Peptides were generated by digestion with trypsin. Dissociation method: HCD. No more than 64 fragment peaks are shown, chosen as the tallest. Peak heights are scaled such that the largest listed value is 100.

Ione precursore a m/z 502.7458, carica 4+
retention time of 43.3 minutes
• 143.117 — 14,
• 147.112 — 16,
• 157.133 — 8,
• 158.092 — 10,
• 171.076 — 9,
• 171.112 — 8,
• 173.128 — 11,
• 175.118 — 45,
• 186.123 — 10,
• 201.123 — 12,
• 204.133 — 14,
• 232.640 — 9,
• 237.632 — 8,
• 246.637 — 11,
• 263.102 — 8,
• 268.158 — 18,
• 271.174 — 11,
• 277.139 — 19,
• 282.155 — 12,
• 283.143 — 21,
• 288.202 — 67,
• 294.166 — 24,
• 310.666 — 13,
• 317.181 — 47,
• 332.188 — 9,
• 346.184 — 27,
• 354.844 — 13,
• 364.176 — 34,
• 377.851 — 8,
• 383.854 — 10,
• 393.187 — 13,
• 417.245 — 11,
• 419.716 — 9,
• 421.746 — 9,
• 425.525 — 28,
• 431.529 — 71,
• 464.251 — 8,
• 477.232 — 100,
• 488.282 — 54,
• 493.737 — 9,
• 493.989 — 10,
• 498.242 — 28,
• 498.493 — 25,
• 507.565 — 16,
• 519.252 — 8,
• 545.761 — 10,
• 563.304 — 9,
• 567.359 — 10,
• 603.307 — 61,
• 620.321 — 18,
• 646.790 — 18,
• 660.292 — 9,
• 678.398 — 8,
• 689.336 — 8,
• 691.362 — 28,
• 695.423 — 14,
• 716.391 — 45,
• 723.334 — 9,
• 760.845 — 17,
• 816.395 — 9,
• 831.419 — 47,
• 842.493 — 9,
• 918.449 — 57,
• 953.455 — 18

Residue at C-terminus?
The residue is arginine (R).

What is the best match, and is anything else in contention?
HRPTAGAFN[Deamidated]HSDLDAELR
Conf.: 99%

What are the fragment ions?
158.092 is y1-NH3, 175.118 is y1, 237.632 is b4-H2O++, 246.637 is b4++, 263.102 is internal FN[Deamidated], 271.174 is y2-NH3, 277.139 is b2-NH3, 282.155 is b5++, 288.202 is y2, 294.166 is b2, 310.666 is b6++, 346.184 is b7++, 364.176 is b10+++, 393.187 is b11+++, 417.245 is y3, 419.716 is b8++, 431.529 is b12+++, 477.232 is b9++, 488.282 is y4, 498.242 is precursor-H2O++++, 498.493 is precursor-NH3++++, 507.565 is b14+++, 519.252 is y9-H2O++, 545.761 is b10++, 563.304 is b5, 603.307 is y5, 620.321 is b6, 646.790 is b12++, 691.362 is b7, 716.391 is y6, 723.334 is y13++, 760.845 is b14++, 831.419 is y7, 918.449 is y8, 953.455 is b9